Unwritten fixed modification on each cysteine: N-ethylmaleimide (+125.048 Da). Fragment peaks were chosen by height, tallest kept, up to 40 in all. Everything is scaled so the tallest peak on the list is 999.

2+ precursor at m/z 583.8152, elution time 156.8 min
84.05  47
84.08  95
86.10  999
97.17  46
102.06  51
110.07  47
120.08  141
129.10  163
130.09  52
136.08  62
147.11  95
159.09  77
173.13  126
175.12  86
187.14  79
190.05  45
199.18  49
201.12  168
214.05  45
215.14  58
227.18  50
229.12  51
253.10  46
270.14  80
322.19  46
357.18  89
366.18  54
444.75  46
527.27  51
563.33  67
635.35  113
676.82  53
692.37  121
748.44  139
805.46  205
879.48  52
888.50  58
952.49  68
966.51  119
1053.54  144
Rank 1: LSSMLNFNLK (0.99)
Modified residues: none
Formula: C52H87N13O15S
Theoretical neutral mass: 1165.6165 Da
Intensity explained: 61%
Bond coverage: 6 of 9
From protein: Ubiquitin conjugation factor E4 B (Ube4B, Q9VK44)
Protein's organism: Drosophila melanogaster
Fragment matches: 84.08 -> Imm-K-NH3; 86.10 -> Imm-L/I; 120.08 -> Imm-F; 129.10 -> y1-H2O+; 130.09 -> y1-NH3+; 147.11 -> y1+; 173.13 -> a2+; 201.12 -> b2+; 270.14 -> b3-H2O+; 527.27 -> y9++; 635.35 -> y5+; 748.44 -> y6+; 879.48 -> y7+; 966.51 -> y8+; 1053.54 -> y9+
Probable second peptide in the scan: ITM[+15.9949]LEQLFR, 2+, precursor 583.82. Ions: 175.12 -> y1+; 215.14 -> b2+; 322.19 -> y2+; 563.33 -> y4+; 692.37 -> y5+; 805.46 -> y6+; 952.49 -> y7+

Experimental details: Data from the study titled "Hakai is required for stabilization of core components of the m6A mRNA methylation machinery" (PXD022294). Sample species: Drosophila melanogaster. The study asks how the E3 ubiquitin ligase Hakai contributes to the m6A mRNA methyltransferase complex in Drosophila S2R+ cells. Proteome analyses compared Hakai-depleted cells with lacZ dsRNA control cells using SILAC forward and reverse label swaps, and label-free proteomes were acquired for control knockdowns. Sample conditions: strain: S2R+; material: cells; genotype: control knockdown (lacZ dsRNA). Digestion enzyme: trypsin. MS2 spectra: HCD, acquired on Q Exactive Plus.